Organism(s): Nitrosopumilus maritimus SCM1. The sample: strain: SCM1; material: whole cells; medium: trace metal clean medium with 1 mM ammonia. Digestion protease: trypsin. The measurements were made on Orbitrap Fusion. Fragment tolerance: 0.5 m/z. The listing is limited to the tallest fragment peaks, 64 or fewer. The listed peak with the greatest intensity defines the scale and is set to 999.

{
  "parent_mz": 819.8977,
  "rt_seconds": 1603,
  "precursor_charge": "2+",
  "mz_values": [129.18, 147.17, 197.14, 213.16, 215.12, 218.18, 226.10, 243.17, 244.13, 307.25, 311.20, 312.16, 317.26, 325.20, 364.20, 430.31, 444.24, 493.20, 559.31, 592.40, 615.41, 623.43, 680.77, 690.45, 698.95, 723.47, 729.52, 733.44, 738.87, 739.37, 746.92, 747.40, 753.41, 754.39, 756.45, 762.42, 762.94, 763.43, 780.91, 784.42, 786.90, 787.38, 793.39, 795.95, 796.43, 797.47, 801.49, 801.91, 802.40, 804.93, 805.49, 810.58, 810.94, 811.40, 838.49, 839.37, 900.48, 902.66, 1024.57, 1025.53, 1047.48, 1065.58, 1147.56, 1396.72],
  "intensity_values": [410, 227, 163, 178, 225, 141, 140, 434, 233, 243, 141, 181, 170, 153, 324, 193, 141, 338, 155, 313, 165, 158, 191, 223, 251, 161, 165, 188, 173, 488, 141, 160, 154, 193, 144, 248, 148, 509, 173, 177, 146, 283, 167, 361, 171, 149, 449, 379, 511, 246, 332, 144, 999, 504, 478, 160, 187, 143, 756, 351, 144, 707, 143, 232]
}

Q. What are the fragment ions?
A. y1-H2O (129.18); y1 (147.17); a2 (215.12); b2 (243.17); y2 (307.25); y3 (364.20); y4 (493.20); y5 (592.40); b5 (615.41); y11++ (698.95); y6 (739.37); b12++ (746.92); y12++ (763.43); b6-NH3 (784.42); b6 (801.49); parent-H2O++ (810.94); y7 (838.49); y7 13C (839.37); b7 (900.48); y8 (1024.57); y8 13C (1025.53); b8 (1047.48); y11 (1396.72)

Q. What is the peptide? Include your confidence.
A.
1. IEEDKWVFVEGC(cam)K (0.99)

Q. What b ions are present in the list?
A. b2, b5, b6, b7, b8 and b12.

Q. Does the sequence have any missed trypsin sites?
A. 1 (after K5).